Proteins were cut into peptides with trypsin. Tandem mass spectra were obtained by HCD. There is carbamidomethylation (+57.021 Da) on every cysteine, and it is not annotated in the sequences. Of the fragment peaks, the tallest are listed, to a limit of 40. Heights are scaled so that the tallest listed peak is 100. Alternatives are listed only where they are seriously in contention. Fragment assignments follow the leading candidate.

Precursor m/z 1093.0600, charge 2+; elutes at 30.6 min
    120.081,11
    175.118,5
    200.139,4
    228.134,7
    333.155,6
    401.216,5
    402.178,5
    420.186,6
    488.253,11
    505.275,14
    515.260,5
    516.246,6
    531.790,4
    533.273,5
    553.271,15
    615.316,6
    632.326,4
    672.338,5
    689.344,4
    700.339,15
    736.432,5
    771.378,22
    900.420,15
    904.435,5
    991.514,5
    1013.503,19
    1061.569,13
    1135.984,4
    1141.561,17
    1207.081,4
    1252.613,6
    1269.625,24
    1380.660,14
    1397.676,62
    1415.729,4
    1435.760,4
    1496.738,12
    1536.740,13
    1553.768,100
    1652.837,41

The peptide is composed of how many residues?
Residue count: 19.

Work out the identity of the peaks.
175.118: y1 +R; 553.271: y4 +NTY; 700.339: y5 +F; 771.378: y6 +A; 900.420: y7 +Q[Deamidated]; 1013.503: y8 +L; 1141.561: y9 +Q; 1269.625: y10 +Q; 1397.676: y11 +Q; 1496.738: y12 +V; 1553.768: y13 +G; 1652.837: y14 +V; 333.155: b3 +FAN; 420.186: b4 +S; 533.273: b5 +L; 1380.660: y11-NH3; 1536.740: y13-NH3; 402.178: b4-H2O; 515.260: b5-H2O; 516.246: b5-NH3; 615.316: b6-NH3; 672.338: b7-NH3; 505.275: a5; 200.139: internal-VQ-CO; 228.134: internal-VQ; 120.081: imm. F

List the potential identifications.
* FANSLVGVQQQLQ[Deamidated]AFNTYR (near certain)

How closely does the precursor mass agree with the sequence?
Since the calculated m/z is 1093.0555, the error works out to +4.2 ppm.

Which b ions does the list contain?
b3, b4 and b5.